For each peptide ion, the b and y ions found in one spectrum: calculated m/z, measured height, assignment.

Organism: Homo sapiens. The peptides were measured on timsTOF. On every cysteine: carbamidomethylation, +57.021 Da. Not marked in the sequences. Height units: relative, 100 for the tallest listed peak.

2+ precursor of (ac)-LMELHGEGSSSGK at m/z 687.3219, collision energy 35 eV
287.142	32	b2
291.166	43	y3
416.185	19	b3
522.252	100	y6
529.269	46	b4
651.294	48	y7
666.328	32	b5
708.316	56	y8
723.349	73	b6
845.375	51	y9
852.392	21	b7
958.459	42	y10
996.445	32	b9
1083.478	22	b10
1087.501	49	y11
1218.542	21	y12

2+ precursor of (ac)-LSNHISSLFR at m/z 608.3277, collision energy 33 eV
357.177	41	b3
494.236	100	b4
522.303	96	y4
607.320	55	b5
609.336	80	y5
722.420	70	y6
859.478	42	y7
973.521	45	y8
1060.553	23	y9

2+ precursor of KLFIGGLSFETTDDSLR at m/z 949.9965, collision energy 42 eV
389.255	61	b3
490.262	36	y4
816.498	34	b8
936.427	59	y8
1170.527	100	y10
1340.633	63	y12

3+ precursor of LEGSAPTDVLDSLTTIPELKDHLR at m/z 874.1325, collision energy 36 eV
243.134	27	b2
300.155	17	b3
387.187	11	b4
425.262	19	y3
458.225	19	b5
504.285	24	y8++
540.289	15	y4
555.277	26	b6
611.351	10	y10++
761.933	9	y13++
781.468	17	y6
819.446	22	y14++
875.989	7	y15++
910.510	6	y7
925.523	11	y16++
983.036	13	y17++
983.504	17	b10
1007.563	16	y8
1033.560	10	y18++
1082.086	100	y19++
1098.568	6	b21++
1117.605	20	y20++
1161.121	9	y21++
1189.632	17	y22++
1254.153	11	y23++
1298.647	7	b13
1522.859	5	y13

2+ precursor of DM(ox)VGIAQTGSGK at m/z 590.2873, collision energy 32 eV
263.070	36	b2
348.188	28	y4
362.138	16	b3
419.159	29	b4
449.235	14	y5
532.244	36	b5
577.294	27	y6
648.331	13	y7
731.339	18	b7
761.415	11	y8
818.437	100	y9
917.505	17	y10

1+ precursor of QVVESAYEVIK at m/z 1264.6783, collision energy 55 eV
722.408	100	y6
777.378	52	b7
906.420	77	b8
1005.489	72	b9
1037.551	52	y9
1118.573	65	b10